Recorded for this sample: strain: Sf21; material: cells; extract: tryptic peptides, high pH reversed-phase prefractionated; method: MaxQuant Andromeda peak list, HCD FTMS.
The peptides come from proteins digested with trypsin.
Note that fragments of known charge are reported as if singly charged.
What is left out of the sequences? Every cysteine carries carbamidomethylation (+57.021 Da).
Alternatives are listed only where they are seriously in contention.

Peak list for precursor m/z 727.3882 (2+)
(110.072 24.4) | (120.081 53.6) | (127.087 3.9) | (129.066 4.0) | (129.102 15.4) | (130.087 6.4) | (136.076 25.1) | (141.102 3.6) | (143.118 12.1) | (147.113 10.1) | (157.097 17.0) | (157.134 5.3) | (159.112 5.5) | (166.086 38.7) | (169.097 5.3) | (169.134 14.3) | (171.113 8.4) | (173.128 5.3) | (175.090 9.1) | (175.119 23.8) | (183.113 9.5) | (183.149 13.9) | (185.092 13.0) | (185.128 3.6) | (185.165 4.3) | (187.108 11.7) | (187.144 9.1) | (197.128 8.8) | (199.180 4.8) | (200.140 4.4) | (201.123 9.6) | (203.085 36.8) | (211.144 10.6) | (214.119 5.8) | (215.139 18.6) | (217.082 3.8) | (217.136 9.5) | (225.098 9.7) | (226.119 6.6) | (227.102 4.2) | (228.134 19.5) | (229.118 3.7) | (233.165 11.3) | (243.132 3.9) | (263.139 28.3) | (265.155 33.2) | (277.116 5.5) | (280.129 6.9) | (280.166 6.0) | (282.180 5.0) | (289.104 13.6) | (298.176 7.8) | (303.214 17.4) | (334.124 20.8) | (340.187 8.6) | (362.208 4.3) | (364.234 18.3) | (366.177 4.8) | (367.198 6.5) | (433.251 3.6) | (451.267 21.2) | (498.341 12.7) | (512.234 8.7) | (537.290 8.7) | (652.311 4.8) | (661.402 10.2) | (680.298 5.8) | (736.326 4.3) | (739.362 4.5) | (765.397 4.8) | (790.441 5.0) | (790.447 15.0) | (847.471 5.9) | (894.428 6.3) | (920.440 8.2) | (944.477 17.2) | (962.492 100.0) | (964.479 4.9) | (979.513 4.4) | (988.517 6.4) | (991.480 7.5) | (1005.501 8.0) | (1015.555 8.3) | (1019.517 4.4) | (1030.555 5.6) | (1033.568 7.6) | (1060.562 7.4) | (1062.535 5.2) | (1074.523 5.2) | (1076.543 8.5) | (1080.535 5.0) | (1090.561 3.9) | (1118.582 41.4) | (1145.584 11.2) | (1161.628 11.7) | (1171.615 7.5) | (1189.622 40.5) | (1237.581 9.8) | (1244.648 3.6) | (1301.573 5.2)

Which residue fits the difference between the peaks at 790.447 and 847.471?
Difference 57.024, in line with glycine (G) (residue mass 57.021).

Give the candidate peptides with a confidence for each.
ILHSPLEGDVGAVF - confident, 99%

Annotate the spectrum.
{"110.072": "immonium H", "120.081": "immonium F", "166.086": "y1", "199.180": "a2", "228.134": "internal VGA", "265.155": "y2", "280.166": "internal SPL-H2O", "298.176": "internal SPL", "340.187": "internal PLE", "364.234": "b3", "433.251": "b4-H2O", "451.267": "b4", "512.234": "internal PLEGD", "661.402": "b6", "790.447": "b7", "847.471": "b8", "944.477": "b9-H2O", "962.492": "b9", "1118.582": "b11", "1161.628": "a12", "1171.615": "b12-H2O", "1189.622": "b12"}

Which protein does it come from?
Trifunctional enzyme subunit alpha, mitochondrial (SFRICE_012234, A0A2H1WAM2, Spodoptera frugiperda), residues 1127 to 1140 (not unique: other genes encoding it, 2).

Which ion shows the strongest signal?
Ion b9 is the peak at m/z 962.492: the first 9 residues (ILHSPLEGD), charge 1+.